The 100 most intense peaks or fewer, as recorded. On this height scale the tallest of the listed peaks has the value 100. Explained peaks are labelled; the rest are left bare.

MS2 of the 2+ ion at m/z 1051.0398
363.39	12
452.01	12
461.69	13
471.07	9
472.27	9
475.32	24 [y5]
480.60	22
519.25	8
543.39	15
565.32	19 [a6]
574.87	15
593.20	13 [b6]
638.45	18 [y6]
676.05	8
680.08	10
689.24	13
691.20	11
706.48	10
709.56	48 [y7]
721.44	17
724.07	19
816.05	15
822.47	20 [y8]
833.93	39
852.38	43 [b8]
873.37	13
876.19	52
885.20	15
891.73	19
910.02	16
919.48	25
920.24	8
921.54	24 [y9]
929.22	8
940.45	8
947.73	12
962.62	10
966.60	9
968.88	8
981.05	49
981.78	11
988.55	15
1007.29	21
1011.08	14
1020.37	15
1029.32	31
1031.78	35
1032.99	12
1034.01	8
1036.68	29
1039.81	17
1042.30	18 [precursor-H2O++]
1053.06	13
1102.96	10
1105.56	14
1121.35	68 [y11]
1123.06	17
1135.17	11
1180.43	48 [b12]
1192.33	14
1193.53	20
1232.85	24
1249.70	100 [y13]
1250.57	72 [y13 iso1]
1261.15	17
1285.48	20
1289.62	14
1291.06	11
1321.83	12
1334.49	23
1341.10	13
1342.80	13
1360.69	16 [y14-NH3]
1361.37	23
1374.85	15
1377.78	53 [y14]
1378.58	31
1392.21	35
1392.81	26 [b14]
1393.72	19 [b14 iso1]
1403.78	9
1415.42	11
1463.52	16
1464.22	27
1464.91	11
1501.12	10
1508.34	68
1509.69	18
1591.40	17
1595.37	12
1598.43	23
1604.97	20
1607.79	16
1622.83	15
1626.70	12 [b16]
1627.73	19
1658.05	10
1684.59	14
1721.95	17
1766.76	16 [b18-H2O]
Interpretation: YASSAIMQGAAEVIAYGTAVK (prob. 99%)
Mass error: +4.2 ppm; Explained intensity: 32%; Backbone bonds with an ion: 9 of 20; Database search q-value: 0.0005; Protein match: UPF0145 protein CPZ25_015230 (CPZ25_015230, A0A4P9CAX2); Organism: Eubacterium maltosivorans; Precursor neutral mass: 2100.065 Da; Residues the ladder does not order: Y1-I6, G9-A10, A11-E12, G17-K21

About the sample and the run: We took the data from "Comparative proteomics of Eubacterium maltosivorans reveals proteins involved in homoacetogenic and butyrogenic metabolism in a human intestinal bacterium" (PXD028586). This one is from Eubacterium maltosivorans. Cells harvested at late exponential phase; in-stage-tip preparation with DTT reduction, acrylamide alkylation, on-tip trypsin digestion on C18 membranes; nanoLC-MS/MS on an LTQ-Orbitrap XL. Sample conditions: material: cells; time: late exponential phase. The digesting enzyme was trypsin. Method used for fragmentation: CID. Fragments were measured at unit resolution, so match them within 0.5 m/z.